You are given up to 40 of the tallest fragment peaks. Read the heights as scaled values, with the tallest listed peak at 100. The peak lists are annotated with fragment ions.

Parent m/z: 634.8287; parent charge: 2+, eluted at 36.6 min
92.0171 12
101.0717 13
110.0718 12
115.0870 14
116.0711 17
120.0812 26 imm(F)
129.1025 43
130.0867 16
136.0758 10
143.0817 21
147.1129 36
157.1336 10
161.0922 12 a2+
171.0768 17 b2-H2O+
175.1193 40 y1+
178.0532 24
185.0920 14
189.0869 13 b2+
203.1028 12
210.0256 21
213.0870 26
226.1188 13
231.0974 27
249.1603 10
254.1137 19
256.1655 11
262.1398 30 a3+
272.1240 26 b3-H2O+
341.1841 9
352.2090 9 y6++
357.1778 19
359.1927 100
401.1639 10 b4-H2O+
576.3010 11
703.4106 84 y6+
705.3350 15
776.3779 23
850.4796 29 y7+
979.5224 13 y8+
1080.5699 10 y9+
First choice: STTEFPTTTKR (99%)
Chemical formula: C54H89N15O20; Calculated mass: 1267.6408 Da; Intensity explained: 36%; Cleavages seen: 5 of 10; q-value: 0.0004; Protein's organism: Mycolicibacterium smegmatis; Precursor neutral mass: 1267.643 Da; Order not fixed by the main ion series: S1-T2, P6-K10

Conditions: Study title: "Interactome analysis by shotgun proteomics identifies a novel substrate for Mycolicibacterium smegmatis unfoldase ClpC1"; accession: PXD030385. Source species: Mycolicibacterium smegmatis MC2 155. Recorded for this sample: strain: MC2155; treatment: anti-FLAG co-immunoprecipitation. Peptides were generated by digestion with trypsin. Which instrument? Q Exactive.